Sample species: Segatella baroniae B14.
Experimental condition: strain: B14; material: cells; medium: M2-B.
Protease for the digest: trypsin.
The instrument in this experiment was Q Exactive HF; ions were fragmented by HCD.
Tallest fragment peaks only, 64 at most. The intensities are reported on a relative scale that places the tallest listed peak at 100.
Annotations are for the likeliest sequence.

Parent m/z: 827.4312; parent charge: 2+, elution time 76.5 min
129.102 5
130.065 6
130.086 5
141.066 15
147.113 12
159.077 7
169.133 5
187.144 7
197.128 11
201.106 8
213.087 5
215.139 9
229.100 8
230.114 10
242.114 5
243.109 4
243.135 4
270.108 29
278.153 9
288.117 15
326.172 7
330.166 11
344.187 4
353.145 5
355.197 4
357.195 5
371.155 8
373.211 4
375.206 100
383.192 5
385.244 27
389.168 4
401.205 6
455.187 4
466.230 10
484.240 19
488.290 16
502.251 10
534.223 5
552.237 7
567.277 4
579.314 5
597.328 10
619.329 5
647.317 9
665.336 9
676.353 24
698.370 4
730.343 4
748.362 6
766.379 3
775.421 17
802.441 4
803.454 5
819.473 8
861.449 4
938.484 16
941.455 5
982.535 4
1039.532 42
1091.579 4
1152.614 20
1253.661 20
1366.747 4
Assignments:
- y(1)+ +K, 147.113
- y(2)+ +M, 278.153
- y(3)+ +P, 375.206
- y(4)+ +I, 488.290
- y(5)+ +M, 619.329
- y(6)+ +G, 676.353
- y(7)+ +V, 775.421
- y(8)+ +Y, 938.484
- y(9)+ +T, 1039.532
- y(10)+ +I, 1152.614
- y(11)+ +T, 1253.661
- y(12)+ +L, 1366.747
- b(2)+ +GT, 159.077
- b(3)+ +E, 288.117
- b(4)+ +L, 401.205
- b(5)+ +T, 502.251
- y(1)-H2O+, 129.102
- y(1)-NH3+, 130.086
- y(3)-H2O+, 357.195
- b(2)-H2O+, 141.066
- b(3)-H2O+, 270.108
- b(4)-H2O+, 383.192
- b(5)-H2O+, 484.240
- b(6)-H2O+, 597.328
- b(7)-H2O+, 698.370
- a(4)+, 373.211
- internal-LT-CO, 187.144
- internal-LT-H2O, 197.128
- internal-PM-CO, 201.106
- internal-LT, 215.139
- internal-PM, 229.100
- internal-EL, 243.135
Sequence: GTELTITYVGMIPMK [confident, 99%]
Chemical formula: C74H124N16O22S2
Theoretical neutral mass: 1652.8518 Da
Error: -2.4 ppm
Matched intensity: 70%
Backbone bonds with an ion: 13 of 14
Protein: Outer membrane protein (PBR_0332, D8DXY3)
Position in protein: 72-86
Taxon: Segatella baroniae
Neutral mass: 1652.848 Da